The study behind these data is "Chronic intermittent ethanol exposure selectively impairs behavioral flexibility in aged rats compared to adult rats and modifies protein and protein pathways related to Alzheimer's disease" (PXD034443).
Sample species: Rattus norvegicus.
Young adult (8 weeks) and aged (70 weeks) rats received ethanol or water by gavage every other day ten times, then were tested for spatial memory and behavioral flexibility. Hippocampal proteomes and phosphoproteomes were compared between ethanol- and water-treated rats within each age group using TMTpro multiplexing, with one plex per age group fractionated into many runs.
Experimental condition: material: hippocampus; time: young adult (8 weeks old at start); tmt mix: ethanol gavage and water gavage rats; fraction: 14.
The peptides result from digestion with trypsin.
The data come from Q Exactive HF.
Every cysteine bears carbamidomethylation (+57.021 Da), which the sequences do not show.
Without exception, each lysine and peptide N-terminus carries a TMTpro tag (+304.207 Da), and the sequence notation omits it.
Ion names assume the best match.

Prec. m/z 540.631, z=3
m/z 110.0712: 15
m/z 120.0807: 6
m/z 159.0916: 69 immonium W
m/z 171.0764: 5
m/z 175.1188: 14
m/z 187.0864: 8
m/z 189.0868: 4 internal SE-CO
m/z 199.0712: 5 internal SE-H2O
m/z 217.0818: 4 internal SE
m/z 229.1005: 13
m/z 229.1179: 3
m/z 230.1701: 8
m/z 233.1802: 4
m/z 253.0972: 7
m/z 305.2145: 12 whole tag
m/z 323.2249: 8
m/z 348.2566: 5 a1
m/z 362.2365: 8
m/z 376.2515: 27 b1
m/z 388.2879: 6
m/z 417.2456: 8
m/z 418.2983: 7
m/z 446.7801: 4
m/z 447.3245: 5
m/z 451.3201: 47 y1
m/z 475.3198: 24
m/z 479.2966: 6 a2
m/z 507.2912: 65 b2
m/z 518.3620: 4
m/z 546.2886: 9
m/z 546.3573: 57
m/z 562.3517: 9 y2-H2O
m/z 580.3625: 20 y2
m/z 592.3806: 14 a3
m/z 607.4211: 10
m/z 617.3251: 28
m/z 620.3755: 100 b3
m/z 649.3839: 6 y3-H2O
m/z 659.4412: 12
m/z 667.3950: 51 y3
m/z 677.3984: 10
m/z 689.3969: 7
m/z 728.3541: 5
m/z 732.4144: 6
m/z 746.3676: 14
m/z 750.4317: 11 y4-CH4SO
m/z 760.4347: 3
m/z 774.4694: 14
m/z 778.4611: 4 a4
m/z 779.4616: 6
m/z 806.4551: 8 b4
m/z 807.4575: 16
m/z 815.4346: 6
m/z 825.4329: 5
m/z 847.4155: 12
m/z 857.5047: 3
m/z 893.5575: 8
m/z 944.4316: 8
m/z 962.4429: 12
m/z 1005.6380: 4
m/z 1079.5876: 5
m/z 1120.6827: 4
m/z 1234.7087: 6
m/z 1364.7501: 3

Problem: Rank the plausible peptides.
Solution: AMLWM[+15.9949]SEK 0.99

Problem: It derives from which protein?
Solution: ATP-dependent 6-phosphofructokinase, liver type (Pfkl, P30835), residues 682 to 689.

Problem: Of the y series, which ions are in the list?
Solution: y1, y2 and y3.

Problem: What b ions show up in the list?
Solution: b1, b2, b3 and b4.

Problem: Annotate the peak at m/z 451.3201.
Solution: For m/z 451.3201, the assignment is y1: the last residue (K), charge 1+.